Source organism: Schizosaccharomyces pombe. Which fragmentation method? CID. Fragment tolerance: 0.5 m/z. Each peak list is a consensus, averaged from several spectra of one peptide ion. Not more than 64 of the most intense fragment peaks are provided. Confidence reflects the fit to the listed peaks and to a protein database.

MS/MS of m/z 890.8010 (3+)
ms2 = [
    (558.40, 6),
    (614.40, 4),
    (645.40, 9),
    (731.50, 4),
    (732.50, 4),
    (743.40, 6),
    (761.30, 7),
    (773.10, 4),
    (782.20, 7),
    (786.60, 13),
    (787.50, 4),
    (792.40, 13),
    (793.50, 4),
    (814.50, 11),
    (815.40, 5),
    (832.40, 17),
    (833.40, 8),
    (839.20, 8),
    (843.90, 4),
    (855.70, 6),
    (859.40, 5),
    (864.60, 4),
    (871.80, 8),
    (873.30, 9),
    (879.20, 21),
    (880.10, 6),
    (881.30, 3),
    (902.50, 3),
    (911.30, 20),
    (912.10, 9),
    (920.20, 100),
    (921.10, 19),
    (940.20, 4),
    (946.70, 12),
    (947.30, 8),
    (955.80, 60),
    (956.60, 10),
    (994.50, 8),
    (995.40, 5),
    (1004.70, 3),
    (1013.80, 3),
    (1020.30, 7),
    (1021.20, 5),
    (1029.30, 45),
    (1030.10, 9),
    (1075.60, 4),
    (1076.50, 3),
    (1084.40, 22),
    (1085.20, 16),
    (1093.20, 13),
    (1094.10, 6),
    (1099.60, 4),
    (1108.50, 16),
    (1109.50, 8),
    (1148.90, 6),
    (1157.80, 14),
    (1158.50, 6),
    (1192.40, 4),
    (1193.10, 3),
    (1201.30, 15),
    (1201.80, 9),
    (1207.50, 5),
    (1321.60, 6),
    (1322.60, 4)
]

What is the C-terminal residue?
Lysine (K)

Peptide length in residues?
Residue count: 26.

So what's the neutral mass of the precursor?
By the relation M = (m/z − 1.00728) × 3, M is 2669.381 Da.

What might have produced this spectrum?
VGLSEQFAPGLHLNVNTTFSPATAAK
How sure: 99%
Lower-ranked matches: none close

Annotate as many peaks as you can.
558.40  y6
645.40  y7
792.40  y8
994.50  y10
1108.50  y11
1321.60  y13
786.60  y15++
871.80  y17++
920.20  y18++
955.80  y19++
1029.30  y20++
1093.20  y21++
1157.80  y22++
1201.30  y23++
614.40  b6
761.30  b7
832.40  b8
1099.60  b11
732.50  b14++
946.70  y19-H2O++
743.40  b7-H2O
793.50  y8 isotope
833.40  b8 isotope
995.40  y10 isotope
1109.50  y11 isotope
1322.60  y13 isotope

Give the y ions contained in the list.
y6, y7, y8, y10, y11, y13, y15, y17, y18, y19, y20, y21, y22 and y23.

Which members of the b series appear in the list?
b6, b7, b8, b11 and b14.

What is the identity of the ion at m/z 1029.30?
Ion y20++ is the peak at m/z 1029.30: the last 20 residues (FAPGLHLNVNTTFSPATAAK), charge 2+.